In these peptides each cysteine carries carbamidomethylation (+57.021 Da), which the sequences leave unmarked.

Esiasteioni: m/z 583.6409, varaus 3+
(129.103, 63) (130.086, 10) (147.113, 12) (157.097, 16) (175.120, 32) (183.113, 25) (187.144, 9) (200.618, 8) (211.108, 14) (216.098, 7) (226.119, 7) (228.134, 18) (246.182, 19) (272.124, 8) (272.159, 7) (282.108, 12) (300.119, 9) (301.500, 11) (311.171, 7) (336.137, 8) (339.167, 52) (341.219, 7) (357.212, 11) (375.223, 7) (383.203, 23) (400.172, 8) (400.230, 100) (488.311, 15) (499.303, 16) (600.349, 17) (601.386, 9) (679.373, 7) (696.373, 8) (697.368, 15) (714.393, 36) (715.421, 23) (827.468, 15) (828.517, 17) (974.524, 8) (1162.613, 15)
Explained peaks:
  175.120 y1+ +R
  400.230 y3+ +PQ
  200.618 y3++
  499.303 y4+ +V
  600.349 y5+ +T
  714.393 y6+ +N
  827.468 y7+ +L
  974.524 y8+ +F
  1162.613 y10+ +GM
  157.097 b2+ +GV
  272.124 b3+ +D
  383.203 y3-NH3+
  696.373 y6-H2O+
  697.368 y6-NH3+
  129.103 a2+
  216.098 int NT
  226.119 int PQ
  228.134 int LN
  272.159 int TIG
  336.137 int GMF
Candidates, best first:
1. GVDTTIGMFLNTVPQR - 99%
Molecular formula: C76H125N21O24S; Theoretical neutral mass: 1747.8927 Da; Precursor mass error: +4.7 ppm; Matched intensity: 60%; Cleavages seen: 10 of 15

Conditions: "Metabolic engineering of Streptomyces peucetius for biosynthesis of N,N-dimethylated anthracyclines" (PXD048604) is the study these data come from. The specimen is from Streptomyces peucetius subsp. caesius. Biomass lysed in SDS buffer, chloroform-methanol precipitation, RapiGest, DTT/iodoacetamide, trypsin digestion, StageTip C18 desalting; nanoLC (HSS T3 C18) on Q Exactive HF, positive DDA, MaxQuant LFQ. Protease for the digest: trypsin. Note that the data were acquired on Q Exactive HF with HCD fragmentation.